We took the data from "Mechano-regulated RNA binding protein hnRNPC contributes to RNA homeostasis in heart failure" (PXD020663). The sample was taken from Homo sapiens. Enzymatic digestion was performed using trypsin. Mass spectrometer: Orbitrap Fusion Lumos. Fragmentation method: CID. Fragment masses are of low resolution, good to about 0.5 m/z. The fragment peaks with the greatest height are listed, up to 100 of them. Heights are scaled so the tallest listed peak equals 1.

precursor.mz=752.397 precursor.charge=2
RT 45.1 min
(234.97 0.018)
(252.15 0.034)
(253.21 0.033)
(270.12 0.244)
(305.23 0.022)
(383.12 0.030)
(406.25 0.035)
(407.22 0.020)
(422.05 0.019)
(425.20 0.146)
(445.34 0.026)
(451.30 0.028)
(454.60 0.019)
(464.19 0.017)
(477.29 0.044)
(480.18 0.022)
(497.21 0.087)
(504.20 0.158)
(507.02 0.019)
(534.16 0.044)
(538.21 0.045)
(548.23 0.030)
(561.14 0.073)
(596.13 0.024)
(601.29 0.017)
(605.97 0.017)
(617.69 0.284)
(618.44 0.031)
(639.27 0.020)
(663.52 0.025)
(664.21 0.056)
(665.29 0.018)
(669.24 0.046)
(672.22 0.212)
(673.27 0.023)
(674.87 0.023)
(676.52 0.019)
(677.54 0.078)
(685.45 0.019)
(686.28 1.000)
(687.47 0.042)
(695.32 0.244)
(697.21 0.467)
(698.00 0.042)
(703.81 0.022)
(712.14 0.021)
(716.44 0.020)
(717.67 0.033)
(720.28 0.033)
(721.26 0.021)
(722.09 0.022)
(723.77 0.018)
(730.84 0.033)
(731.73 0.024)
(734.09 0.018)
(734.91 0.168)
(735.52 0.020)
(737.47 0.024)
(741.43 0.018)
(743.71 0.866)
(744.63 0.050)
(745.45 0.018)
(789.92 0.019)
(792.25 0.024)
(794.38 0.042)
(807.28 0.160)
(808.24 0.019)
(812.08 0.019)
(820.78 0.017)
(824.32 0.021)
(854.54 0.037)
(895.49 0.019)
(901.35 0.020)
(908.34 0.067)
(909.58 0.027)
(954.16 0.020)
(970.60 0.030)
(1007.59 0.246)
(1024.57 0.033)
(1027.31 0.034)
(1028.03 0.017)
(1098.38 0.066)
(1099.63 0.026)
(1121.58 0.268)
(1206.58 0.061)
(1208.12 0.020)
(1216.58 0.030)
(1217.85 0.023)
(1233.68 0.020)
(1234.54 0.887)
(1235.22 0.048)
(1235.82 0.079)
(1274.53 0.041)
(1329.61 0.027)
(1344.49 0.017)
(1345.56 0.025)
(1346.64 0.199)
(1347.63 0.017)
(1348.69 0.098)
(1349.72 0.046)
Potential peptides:
1. (+304.21)-TAGYPNVNIHN (prob. 0.99)
Modifications: a TMTpro tag on the N-terminus; Elemental formula: C60[13C]7H103N17[15N]2O20; Matched intensity: 58%; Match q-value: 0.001; Protein match: Spectrin beta chain, non-erythrocytic 1 (SPTBN1, Q01082); Species: Homo sapiens; Observed mass: 1502.779 Da; Specificity: one end was not made by the enzyme
Explained peaks: {"270.12": "y2", "383.12": "y3", "406.25": "b1", "477.29": "b2", "480.18": "y4-NH3", "497.21": "y4", "534.16": "b3", "596.13": "y5", "669.24": "a4", "686.28": "b10 2+", "697.21": "b4", "743.71": "prec-H2O 2+", "794.38": "b5", "807.28": "y7", "808.24": "y7 isotope", "908.34": "b6", "1007.59": "b7", "1027.31": "y9", "1098.38": "y10", "1121.58": "b8", "1206.58": "a9", "1216.58": "b9-H2O", "1234.54": "b9"}